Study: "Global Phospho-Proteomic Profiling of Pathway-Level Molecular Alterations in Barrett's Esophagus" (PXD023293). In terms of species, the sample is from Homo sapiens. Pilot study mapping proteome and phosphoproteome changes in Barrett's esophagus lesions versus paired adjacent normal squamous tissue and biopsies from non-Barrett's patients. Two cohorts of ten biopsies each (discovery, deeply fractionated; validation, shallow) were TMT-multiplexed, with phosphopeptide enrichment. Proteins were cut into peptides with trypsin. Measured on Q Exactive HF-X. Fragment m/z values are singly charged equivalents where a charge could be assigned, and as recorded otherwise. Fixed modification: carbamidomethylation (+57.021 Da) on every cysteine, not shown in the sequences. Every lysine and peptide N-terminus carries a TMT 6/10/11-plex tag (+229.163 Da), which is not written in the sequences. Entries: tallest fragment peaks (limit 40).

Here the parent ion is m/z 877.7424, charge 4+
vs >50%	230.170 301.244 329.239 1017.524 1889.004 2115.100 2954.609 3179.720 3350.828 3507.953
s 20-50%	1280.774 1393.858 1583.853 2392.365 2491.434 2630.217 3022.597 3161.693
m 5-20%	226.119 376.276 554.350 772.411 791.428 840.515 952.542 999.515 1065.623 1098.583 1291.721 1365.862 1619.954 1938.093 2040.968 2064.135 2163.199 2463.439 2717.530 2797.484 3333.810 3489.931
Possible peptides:
- VPQPGNTKIPEPGCTKVPEPGCTK (prob. 90%)
Modified residues: only the fixed ones | Precursor error: +0.1 ppm | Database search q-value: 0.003 | Organism: Homo sapiens | Residues the ladder does not order: P2-Q3, P4-K8, P10-E11, P12-K16, P18-E19, P20-T23
Peak identities: 226.119 [PQ internal]; 230.170 [whole tag]; 301.244 [a1]; 329.239 [b1]; 376.276 [y1]; 554.350 [b3]; 791.428 [y5]; 840.515 [PGNTKI internal]; 999.515 [y7-H2O]; 1017.524 [y7]; 1098.583 [y8-H2O]; 1280.774 [b8]; 1365.862 [a9]; 1393.858 [b9]; 1619.954 [b11]; 1889.004 [y13]; 2115.100 [y15]; 2392.365 [b16]; 2463.439 [a17]; 2491.434 [b17]; 2717.530 [b19]; 2954.609 [y21]; 3161.693 [y23-H2O]; 3179.720 [y23]; 3507.953 [prec]